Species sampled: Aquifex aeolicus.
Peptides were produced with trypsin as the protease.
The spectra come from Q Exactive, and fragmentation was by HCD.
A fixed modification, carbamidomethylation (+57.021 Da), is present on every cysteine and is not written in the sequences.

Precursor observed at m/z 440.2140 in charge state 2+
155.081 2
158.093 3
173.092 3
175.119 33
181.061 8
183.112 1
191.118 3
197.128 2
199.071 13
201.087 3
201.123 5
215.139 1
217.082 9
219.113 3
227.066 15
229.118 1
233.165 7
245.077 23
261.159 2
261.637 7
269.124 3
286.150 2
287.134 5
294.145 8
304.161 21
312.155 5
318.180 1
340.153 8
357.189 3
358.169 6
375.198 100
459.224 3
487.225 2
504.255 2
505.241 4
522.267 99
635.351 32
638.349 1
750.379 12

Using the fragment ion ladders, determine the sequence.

The 2+ precursor ion, m/z 440.2140, has neutral mass 878.413 Da.

The y ions, taken from the C-terminus, build up from water plus a proton (19.018):
y1 175.119: +156.101 = R
y2 304.161: +129.042 = E
y3 375.198: +71.037 = A
y4 522.267: +147.069 = F
y5 635.351: +113.084 = L/I
y6 750.379: +115.028 = D
Gap between the last y ion and the whole peptide (MH+): 129.04 = E

The assignment is EDLFAER, and calculation gives its mass as 878.413 Da. Caveat: nothing in these steps tells L from I.

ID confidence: almost certain
Peak assignments:
175.12: y1
304.16: y2
375.20: y3
522.27: y4
261.64: y4^2
635.35: y5
318.18: y5^2
750.38: y6
245.08: b2
158.09: y1-17
286.15: y2-18
287.13: y2-17
357.19: y3-18
358.17: y3-17
504.26: y4-18
505.24: y4-17
227.07: b2-18
340.15: b3-18
217.08: a2
173.09: int(AE-28)
191.12: int(FA-28)
201.09: int(AE)
201.12: int(DL-28)
219.11: int(FA)
229.12: int(DL)
233.17: int(LF-28)
261.16: int(LF)